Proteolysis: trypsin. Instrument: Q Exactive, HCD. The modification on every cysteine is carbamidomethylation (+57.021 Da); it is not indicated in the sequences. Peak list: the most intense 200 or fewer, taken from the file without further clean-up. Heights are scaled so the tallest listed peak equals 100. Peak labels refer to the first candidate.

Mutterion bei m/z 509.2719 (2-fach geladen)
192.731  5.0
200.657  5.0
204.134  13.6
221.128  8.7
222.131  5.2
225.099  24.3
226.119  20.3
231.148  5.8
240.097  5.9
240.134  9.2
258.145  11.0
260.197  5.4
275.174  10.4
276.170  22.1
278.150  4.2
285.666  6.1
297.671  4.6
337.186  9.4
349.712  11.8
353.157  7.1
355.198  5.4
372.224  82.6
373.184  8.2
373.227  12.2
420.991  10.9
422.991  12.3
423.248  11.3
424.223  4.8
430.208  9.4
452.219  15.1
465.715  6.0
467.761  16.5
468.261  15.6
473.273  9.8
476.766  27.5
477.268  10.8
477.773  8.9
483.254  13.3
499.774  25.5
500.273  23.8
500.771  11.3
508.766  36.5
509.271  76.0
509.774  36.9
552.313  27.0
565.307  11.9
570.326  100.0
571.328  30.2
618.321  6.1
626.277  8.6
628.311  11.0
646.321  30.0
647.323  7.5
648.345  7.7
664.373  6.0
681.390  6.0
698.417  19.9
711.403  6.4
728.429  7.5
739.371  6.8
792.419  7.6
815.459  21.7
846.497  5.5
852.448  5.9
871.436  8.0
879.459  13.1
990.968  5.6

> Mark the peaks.
226.12 internal PQ | 258.15 y2-NH3+ | 275.17 y2+ | 276.17 internal FK | 285.67 y5++ | 349.71 y6++ | 355.20 y3-NH3+ | 372.22 y3+ | 373.23 internal FKP | 423.25 y7++ | 424.22 internal PTPQ | 430.21 b4-H2O+ | 473.27 y4+ | 509.27 p++ | 509.77 p++ M+1 | 552.31 y5-H2O+ | 570.33 y5+ | 571.33 y5+ M+1 | 618.32 a6+ | 628.31 b6-H2O+ | 646.32 b6+ | 647.32 b6+ M+1 | 681.39 y6-NH3+ | 698.42 y6+ | 871.44 b8+

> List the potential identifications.
GDFKPTPQK
Probability: 0.99
Alternative assignments: none found

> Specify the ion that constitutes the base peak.
Ion y5+ is the peak at m/z 570.326: the last 5 residues (PTPQK), charge 1+.